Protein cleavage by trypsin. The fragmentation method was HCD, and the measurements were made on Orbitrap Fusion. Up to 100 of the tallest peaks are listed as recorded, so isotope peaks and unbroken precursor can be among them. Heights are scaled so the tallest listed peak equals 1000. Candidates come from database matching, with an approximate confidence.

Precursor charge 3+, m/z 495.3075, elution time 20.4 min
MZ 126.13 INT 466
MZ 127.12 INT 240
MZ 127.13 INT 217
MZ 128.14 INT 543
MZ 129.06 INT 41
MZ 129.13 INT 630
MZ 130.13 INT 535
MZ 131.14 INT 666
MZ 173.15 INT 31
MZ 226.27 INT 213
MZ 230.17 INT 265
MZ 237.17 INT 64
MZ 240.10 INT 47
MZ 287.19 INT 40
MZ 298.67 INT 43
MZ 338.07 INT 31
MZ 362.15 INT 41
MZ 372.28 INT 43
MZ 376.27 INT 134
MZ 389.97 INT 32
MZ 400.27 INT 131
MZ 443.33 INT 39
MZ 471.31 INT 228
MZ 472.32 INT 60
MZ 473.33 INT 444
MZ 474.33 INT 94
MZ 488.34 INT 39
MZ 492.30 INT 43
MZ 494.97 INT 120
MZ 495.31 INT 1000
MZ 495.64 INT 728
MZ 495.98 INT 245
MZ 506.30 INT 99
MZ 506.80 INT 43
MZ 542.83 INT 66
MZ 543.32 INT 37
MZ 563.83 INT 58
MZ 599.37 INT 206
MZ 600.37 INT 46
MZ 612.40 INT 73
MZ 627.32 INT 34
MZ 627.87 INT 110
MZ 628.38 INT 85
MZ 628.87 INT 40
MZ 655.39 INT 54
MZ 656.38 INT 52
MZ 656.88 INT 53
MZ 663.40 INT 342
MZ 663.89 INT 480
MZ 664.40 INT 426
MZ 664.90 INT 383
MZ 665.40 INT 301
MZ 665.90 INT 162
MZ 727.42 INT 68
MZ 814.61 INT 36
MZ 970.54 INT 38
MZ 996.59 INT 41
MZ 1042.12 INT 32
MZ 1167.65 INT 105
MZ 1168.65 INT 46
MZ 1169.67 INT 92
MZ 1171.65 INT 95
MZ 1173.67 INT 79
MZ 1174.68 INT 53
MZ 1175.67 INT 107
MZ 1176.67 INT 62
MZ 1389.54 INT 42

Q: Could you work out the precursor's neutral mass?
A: 1482.901 Da, where the mass equals 3 times (m/z − 1.00728).

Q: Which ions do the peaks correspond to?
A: parent³⁺ = 495.31; parent³⁺ iso1 = 495.64; reporter = 131.14; reporter = 129.13; reporter = 128.14; reporter = 130.13; reporter = 126.13; y2 = 473.33; intact tag = 230.17; parent³⁺ iso2 = 495.98; reporter = 127.12; b3 = 471.31; reporter = 127.13; b4 = 599.37; y1 = 376.27; b2 = 400.27; b7²⁺ = 506.30; y2 iso1 = 474.33; y3-NH3 = 612.40; b5 = 727.42; y7²⁺ = 542.83; y2²⁺ = 237.17; b4 iso1 = 600.37; a2 = 372.28; b7²⁺ iso1 = 506.80; y6-NH3 = 996.59; b1 = 287.19

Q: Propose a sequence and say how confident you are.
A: {"[TMT6plex]-GLAQQQRPK[TMT6plex]": 0.99}